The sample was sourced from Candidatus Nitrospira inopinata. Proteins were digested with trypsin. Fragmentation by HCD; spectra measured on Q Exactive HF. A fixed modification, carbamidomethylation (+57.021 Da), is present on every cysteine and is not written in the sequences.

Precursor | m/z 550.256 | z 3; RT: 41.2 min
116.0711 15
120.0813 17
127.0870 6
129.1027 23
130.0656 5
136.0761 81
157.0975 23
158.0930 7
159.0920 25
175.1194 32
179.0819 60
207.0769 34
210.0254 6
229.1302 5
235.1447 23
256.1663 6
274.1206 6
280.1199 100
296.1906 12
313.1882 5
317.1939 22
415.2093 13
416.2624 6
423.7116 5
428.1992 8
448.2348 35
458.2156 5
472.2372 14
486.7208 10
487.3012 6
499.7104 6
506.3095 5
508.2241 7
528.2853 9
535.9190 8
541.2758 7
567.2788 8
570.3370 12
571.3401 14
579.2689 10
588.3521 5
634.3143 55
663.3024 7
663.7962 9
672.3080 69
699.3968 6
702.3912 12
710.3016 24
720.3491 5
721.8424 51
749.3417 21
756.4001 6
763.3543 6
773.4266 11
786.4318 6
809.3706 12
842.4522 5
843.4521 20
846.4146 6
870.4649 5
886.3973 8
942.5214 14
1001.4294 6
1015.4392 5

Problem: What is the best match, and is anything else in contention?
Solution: {"[Carbamyl]-YVWRDHDWMAAR": "high, 90%"}

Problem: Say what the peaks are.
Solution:
y1	175.1194
y3	317.1939
y4	448.2348
y5	634.3143
y6	749.3417
y7	886.3973
y8	1001.4294
y9²⁺	579.2689
y10²⁺	672.3080
y11²⁺	721.8424
b1	207.0769
b5	763.3543
b7	1015.4392
b7²⁺	508.2241
y1-NH3	158.0930
y2-NH3	229.1302
y10-H2O²⁺	663.3024
y10-NH3²⁺	663.7962
b7-NH3²⁺	499.7104
a1	179.0819
internal MAA	274.1206
internal WRD	458.2156
Imm-Y	136.0761
Imm-W	159.0920

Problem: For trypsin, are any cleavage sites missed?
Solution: 1 skipped, after R4.